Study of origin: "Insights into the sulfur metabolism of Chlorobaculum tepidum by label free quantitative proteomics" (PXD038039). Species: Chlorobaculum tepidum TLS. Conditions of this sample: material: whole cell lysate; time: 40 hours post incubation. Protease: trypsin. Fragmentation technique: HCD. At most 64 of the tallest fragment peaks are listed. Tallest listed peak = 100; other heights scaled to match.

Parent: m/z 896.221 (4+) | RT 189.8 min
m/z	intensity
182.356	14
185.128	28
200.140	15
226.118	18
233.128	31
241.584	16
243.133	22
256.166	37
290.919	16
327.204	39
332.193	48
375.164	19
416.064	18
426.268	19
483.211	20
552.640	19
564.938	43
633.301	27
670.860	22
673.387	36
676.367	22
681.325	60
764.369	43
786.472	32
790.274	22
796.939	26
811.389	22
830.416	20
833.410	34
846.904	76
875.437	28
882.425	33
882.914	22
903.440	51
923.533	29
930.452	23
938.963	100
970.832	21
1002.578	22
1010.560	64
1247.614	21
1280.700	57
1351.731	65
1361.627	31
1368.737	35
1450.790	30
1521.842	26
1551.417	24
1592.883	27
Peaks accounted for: 332.193 (y(3)) | 673.387 (y(6)) | 786.472 (y(7)) | 923.533 (y(8)) | 1010.560 (y(9)) | 1280.700 (y(12)) | 1351.731 (y(13)) | 676.367 (y(13)++) | 1450.790 (y(14)) | 1521.842 (y(15)) | 1592.883 (y(16)) | 796.939 (y(16)++) | 633.301 (b(5)) | 875.437 (b(8)) | 1247.614 (b(12)) | 1361.627 (b(13)) | 681.325 (b(13)++) | 811.389 (b(15)++) | 846.904 (b(16)++) | 564.938 (b(16)+++) | 903.440 (b(17)++) | 938.963 (b(18)++) | 930.452 (b(18)-NH3++) | 185.128 (internal AI) | 256.166 (internal AIA) | 327.204 (internal AIAA) | 375.164 (internal NPY)
Potential peptides:
#1 FREAEGGKLGSDNPYAIAIAAVAGNVSHLLLDGQK 0.99
PTMs: none
Explained intensity: 68%
Bond coverage: 18 of 34
Organism: Chlorobaculum tepidum
Neutral mass: 3580.855 Da
Stretches of unproven order: F1-E5, G6-K8, L9-D12, P14-Y15, G24-V26, L30-D32, G33-K35